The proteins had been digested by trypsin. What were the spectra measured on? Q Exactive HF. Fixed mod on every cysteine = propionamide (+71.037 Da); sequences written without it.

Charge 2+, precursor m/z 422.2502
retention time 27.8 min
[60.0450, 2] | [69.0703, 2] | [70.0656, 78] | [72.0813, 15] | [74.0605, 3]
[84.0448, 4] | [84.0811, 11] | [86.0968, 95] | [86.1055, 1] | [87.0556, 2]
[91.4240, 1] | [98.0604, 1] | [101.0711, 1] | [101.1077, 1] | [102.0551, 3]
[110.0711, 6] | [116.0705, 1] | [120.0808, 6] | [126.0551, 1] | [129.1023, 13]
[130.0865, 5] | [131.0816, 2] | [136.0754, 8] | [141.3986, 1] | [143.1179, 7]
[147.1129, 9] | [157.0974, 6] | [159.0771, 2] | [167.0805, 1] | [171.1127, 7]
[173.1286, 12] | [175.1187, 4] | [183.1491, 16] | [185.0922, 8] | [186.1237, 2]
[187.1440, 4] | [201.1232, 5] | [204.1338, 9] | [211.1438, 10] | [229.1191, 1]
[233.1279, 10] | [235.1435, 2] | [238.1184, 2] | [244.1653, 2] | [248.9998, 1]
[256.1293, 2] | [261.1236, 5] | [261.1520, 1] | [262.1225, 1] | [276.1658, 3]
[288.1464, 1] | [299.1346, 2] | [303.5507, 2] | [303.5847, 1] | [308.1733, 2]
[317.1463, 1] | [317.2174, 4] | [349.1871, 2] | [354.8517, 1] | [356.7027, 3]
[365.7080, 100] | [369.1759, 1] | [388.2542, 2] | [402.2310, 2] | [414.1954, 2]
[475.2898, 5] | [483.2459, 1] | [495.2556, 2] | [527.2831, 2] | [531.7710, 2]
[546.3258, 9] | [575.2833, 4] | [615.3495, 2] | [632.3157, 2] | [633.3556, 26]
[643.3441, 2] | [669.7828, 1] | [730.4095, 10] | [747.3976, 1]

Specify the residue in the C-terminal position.
K (lysine).

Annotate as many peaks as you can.
- 147.1129: y1
- 204.1338: y2
- 317.2174: y3
- 388.2542: y4
- 475.2898: y5
- 546.3258: y6
- 633.3556: y7
- 730.4095: y8
- 365.7080: y8++
- 211.1438: b2
- 527.2831: b6
- 129.1023: y1-H2O
- 130.0865: y1-NH3
- 186.1237: y2-H2O
- 615.3495: y7-H2O
- 308.1733: y7-H2O++
- 356.7027: y8-H2O++
- 183.1491: a2
- 131.0816: internal-SA-CO
- 143.1179: internal-LG-CO
- 157.0974: internal-PS-CO
- 159.0771: internal-SA
- 167.0805: internal-PS-H2O
- 171.1127: internal-LG
- 185.0922: internal-PS
- 238.1184: internal-PSA-H2O
- 256.1293: internal-PSA
- 317.1463: internal-SASA
- 414.1954: internal-PSASA
- 60.0450: immonium S
- 70.0656: immonium P
- 84.0811: immonium K-NH3
- 86.0968: immonium L/I
- 101.1077: immonium K

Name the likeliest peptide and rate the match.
{"LPSASALGK": "99%"}

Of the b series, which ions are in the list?
b2 and b6.

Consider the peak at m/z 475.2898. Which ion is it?
Peak at m/z 475.2898, assigned y5: the last 5 residues (SALGK), charge 1+.

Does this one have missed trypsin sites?
None.